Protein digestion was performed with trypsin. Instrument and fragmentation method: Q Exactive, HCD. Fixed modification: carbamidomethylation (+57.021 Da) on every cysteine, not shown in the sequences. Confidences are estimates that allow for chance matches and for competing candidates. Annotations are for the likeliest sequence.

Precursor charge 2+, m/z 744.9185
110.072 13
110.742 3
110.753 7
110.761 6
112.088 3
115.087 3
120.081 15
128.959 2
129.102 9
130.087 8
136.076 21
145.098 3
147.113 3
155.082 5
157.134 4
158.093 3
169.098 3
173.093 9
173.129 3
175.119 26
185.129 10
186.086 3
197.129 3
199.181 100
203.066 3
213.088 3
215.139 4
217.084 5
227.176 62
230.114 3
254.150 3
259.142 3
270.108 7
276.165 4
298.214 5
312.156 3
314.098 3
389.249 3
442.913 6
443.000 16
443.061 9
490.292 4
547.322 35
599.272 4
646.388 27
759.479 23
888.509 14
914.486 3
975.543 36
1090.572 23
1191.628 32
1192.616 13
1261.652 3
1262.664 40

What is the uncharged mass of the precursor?
1487.822 Da; that is (m/z − 1.00728) times 2.

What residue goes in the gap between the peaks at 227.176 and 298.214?
Delta = 71.038; match: alanine (A) (residue mass 71.037).

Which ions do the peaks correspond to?
* 175.119 = y1 +R
* 276.165 = y2 +T
* 389.249 = y3 +L
* 490.292 = y4 +T
* 547.322 = y5 +G
* 646.388 = y6 +V
* 759.479 = y7 +L
* 888.509 = y8 +E
* 975.543 = y9 +S
* 1090.572 = y10 +N[Deamidated]
* 1191.628 = y11 +T
* 1262.664 = y12 +A
* 227.176 = b2 +IL
* 298.214 = b3 +A
* 158.093 = y1-17
* 259.142 = y2-17
* 199.181 = a2
* 145.098 = int. AT-28
* 155.082 = int. AT-18
* 157.134 = int. LA-28
* 173.093 = int. AT
* 185.129 = int. LA
* 197.129 = int. TL-18
* 203.066 = int. N[Deamidated]S
* 215.139 = int. TL
* 217.084 = int. TN[Deamidated]
* 112.088 = immonium R-17

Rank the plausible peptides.
ILATN[Deamidated]SELVGTLTR 99%

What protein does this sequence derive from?
Transcription initiation factor TFIID subunit 4 (TAF4, O00268), residues 852 to 865.

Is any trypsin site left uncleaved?
There are none.

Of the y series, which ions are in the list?
y1, y2, y3, y4, y5, y6, y7, y8, y9, y10, y11 and y12.